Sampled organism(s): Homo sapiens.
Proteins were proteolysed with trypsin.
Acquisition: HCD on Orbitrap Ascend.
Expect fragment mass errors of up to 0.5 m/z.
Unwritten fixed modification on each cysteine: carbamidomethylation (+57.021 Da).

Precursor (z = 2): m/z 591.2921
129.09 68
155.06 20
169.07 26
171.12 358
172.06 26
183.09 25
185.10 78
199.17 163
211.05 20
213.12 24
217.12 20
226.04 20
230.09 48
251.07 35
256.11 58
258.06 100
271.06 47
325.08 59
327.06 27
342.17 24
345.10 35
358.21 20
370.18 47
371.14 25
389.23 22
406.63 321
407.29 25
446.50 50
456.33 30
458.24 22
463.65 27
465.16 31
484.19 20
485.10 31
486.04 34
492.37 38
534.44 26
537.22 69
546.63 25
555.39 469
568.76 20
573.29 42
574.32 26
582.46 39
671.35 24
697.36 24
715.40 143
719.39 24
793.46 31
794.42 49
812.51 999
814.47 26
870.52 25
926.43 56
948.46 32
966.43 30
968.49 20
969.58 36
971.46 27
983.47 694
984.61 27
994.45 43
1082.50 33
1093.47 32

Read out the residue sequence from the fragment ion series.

The precursor appears at m/z 591.2921 with charge 2+; its neutral mass is 1180.570 Da.

Starting from water plus a proton (19.018), the y series reads from the C-terminus:
y ion 185.10: +166.08 = an open gap
y ion 345.10: +160.00 = C(+57.02)
y ion 458.24: +113.14 = L/I
y ion 555.39: +97.15 = P
y ion 715.40: +160.01 = C(+57.02)
y ion 812.51: +97.11 = P
y ion 926.43: +113.92 = N
y ion 983.47: +57.04 = G
y ion 1082.50: +99.03 = V
From the final y ion to the whole peptide (MH+): 99.08 = V

We read the b series from the N-terminus, starting from a proton (1.007):
b2 199.17: +198.16 = a gap (could be P + T, or V + V, in either order)
b3 256.11: +56.94 = G
b4 370.18: +114.07 = N

From these steps alone: VVGNPCPLC<166.08>. L stands for leucine or isoleucine, which have the same mass.

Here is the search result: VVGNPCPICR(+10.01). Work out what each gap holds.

The gap of 166.08 is R(+10.01), calculated 166.109.
The peptide's calculated mass is 1180.572 Da.

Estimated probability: 0.99
Identified fragments: y1 = 185.10 | y2 = 345.10 | y3 = 458.24 | y4 = 555.39 | y5 = 715.40 | y6 = 812.51 | y6 2+ = 406.63 | y7 = 926.43 | y8 = 983.47 | y9 = 1082.50 | b2 = 199.17 | b3 = 256.11 | b4 = 370.18 | y4-H2O = 537.22 | y8-NH3 = 966.43 | a2 = 171.12 | a4 = 342.17 | y8 13C = 984.61